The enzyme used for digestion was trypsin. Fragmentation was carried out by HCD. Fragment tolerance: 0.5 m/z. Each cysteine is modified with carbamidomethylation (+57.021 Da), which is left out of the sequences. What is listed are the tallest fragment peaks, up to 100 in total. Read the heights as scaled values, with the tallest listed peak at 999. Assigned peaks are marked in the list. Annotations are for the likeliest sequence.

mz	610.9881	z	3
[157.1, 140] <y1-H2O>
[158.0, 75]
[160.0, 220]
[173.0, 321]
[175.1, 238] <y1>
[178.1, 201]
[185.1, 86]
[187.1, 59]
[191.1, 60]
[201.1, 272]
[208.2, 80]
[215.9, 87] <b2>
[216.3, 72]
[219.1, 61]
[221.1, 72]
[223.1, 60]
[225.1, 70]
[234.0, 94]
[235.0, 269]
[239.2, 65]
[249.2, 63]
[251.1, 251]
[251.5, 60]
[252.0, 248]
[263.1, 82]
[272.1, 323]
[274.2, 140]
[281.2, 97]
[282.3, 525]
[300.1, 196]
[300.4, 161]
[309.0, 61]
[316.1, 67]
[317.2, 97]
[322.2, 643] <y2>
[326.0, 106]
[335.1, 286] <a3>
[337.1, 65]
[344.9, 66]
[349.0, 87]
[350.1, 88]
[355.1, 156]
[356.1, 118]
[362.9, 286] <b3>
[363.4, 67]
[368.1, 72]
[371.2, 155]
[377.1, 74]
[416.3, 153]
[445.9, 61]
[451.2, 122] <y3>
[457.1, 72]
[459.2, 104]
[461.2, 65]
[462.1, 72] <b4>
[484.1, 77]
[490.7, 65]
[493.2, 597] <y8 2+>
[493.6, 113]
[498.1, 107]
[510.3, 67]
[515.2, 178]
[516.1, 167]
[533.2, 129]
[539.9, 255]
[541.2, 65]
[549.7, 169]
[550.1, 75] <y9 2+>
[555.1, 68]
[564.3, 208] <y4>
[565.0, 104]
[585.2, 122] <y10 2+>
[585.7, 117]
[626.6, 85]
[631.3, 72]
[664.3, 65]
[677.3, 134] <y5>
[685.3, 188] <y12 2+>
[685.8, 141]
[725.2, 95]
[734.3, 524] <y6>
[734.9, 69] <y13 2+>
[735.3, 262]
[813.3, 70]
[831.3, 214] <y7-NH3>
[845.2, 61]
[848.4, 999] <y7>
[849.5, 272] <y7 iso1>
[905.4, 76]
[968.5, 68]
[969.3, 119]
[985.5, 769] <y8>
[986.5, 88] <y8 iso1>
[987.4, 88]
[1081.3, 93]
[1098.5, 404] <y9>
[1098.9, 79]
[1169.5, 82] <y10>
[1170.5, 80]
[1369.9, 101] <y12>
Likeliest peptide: (carb)-GDFVSLALHNGLLEFR [75%]
Observed mass: 1829.942 Da